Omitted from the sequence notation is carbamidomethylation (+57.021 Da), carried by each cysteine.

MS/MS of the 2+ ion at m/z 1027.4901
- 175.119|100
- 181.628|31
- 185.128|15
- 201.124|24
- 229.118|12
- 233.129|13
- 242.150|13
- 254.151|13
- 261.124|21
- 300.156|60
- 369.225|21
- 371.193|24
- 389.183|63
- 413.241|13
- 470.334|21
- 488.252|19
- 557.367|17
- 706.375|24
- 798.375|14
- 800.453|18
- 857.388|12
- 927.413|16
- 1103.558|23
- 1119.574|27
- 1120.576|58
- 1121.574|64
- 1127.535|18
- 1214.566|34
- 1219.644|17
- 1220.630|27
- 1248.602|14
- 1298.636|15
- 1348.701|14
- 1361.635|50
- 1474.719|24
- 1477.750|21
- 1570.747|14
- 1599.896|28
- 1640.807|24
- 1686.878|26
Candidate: YSESLLFSSLESATYSNR
Conf.: 90%
Theoretical neutral mass: 2052.9640 Da
Measured neutral mass: 2052.966 Da
Residues the ladder does not order: Y1-L5, S9-L10, S12-N17
Identified fragments: y1 at 175.119; y7 at 798.375; y8 at 927.413; y10 at 1127.535; y11 at 1214.566; y12 at 1361.635; y13 at 1474.719
Probable second peptide in the scan: AIDIYEQVGTSAMDSPLLK, charge 2, m/z 1026.02; its peaks: b2 at 185.128; b3 at 300.156; b4 at 413.241; y4 at 470.334; y5 at 557.367; y11 at 1119.574

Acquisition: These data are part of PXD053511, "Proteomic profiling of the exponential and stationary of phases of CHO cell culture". Sampled organism(s): Cricetulus griseus. Sample conditions: strain: CHO-K1GS (non-antibody producing); material: cell pellet; medium: CD FortiCHO with 4 mM L-glutamine; treatment: cycloheximide before harvest; dose: 100 µg/ml for 5 min; time: 96 h (exponential phase). The digesting enzyme was trypsin. Tandem mass spectra were obtained on Orbitrap Eclipse by means of HCD fragmentation.